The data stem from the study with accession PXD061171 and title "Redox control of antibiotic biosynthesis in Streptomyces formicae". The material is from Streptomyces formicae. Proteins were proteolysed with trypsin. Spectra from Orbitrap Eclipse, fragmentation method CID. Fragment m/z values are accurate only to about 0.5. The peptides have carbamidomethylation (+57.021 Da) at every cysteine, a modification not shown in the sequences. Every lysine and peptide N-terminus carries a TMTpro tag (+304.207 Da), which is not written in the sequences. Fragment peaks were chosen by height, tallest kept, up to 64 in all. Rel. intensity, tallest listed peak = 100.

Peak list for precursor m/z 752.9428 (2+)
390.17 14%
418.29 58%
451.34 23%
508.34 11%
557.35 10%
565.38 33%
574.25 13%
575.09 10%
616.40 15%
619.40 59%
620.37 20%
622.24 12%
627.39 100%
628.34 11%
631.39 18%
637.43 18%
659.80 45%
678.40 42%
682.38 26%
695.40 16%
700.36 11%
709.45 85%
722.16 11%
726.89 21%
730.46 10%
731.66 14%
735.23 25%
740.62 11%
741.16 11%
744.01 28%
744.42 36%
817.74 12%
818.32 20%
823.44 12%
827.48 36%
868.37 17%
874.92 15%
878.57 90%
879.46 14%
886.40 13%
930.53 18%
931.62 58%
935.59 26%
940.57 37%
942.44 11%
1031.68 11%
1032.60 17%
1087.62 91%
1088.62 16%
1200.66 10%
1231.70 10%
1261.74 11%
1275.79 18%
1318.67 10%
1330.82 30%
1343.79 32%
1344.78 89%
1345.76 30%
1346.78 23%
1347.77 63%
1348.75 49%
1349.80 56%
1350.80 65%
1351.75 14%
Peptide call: LFLAEGPQAVR (prob. 0.99)
PTMs: only the fixed ones
Formula: C63[13C]7H114N16[15N]2O18
Monoisotopic mass: 1503.8734 Da
Error: -1.6 ppm
Intensity explained: 35%
Cleavages seen: 8 of 10
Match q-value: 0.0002
Order not shown by the fragments: A4-E5, Q8-A9
Marked peaks: {"b(1)": 418.29, "b(2)": 565.38, "y(6)": 627.39, "y(6) M+1": 628.34, "b(3)": 678.40, "prec-H2O(2+)": 744.42, "y(8)": 827.48, "b(5)": 878.57, "b(5) M+1": 879.46, "b(6)": 935.59, "y(9)": 940.57, "b(7)": 1032.60, "y(10)": 1087.62, "y(10) M+1": 1088.62, "b(9)": 1231.70, "b(10)": 1330.82}